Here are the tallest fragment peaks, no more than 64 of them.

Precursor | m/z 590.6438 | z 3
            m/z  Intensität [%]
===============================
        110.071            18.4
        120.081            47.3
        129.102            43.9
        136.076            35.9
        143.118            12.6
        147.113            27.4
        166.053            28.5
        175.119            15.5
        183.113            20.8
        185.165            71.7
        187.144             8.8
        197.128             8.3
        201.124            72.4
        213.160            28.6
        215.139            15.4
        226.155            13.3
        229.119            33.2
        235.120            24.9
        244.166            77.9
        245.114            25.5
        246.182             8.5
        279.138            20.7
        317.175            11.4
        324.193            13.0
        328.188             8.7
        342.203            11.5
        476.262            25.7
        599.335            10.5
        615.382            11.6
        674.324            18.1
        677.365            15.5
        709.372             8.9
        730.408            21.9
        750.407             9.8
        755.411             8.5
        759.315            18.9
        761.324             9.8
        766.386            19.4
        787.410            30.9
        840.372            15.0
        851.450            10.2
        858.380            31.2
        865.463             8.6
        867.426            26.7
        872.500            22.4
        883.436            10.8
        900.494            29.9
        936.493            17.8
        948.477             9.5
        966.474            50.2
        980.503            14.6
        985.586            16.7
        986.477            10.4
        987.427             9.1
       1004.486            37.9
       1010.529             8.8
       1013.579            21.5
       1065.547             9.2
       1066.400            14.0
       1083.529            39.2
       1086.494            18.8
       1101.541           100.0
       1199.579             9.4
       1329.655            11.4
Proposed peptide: EVLVLDPHTMEYVPK (99%)
Chemical formula: C81H128N18O24S
Precursor mass error: +1.5 ppm
Cleavages seen: 9 of 14
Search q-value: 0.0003
Measured neutral mass: 1768.910 Da
Fragment assignments: immonium H 110.071 | y1-H2O 129.102 | immonium Y 136.076 | y1 147.113 | a2 201.124 | y2-H2O 226.155 | b2 229.119 | y2 244.166 | b3-H2O 324.193 | b3 342.203 | int PHTMEY 759.315 | y6 766.386 | y7 867.426 | y8-H2O 986.477 | y8 1004.486 | y9-H2O 1083.529 | y9 1101.541 | y11 1329.655
Probable co-eluting peptide: LVDTFLEDVK, charge 2, m/z 589.82; its peaks: b2 213.160 | y2 246.182 | b3 328.188 | y6 750.407 | y7 851.450 | y8 966.474 | y9 1065.547

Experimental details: Proteins were proteolysed with trypsin. Instrument used: Orbitrap Exploris 480.